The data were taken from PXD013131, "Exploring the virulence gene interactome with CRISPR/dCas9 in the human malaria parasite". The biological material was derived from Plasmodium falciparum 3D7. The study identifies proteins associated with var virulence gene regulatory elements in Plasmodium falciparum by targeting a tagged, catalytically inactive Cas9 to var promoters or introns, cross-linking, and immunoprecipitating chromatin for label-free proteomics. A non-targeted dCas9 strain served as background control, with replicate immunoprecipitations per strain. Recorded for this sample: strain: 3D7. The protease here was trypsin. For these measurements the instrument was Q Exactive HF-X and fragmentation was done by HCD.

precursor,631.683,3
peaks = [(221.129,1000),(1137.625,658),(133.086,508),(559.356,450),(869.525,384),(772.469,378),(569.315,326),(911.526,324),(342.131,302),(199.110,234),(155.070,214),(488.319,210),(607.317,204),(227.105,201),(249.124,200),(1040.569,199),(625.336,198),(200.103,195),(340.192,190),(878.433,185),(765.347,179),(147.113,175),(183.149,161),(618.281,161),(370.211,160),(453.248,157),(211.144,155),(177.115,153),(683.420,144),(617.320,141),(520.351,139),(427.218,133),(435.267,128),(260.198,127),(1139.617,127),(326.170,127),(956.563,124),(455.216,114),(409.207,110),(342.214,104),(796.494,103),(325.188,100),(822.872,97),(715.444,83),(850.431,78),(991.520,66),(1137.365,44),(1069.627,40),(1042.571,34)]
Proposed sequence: AQGIATTIPEDLYFLIK (prob. 99%)
Cleavages seen: 10 of 16 | From protein: 40S ribosomal protein S15 (PF3D7_1358800, Q8IDB0) | Protein positions: 77-93 | Taxon: Plasmodium falciparum | Neutral mass: 1892.027 Da | Order taken from the database: A1-Q2, G3-I4, A5-I8, F14-L15
Fragment annotation: 147.113 y1, 200.103 b2, 260.198 y2, 342.131 internal PED, 342.214 y5(2+), 370.211 b4, 455.216 internal IPED, 520.351 y4, 569.315 y9(2+), 618.281 internal PEDLY, 625.336 b7-H2O, 683.420 y5, 765.347 internal PEDLYF, 796.494 y6, 911.526 y7, 1040.569 y8, 1137.625 y9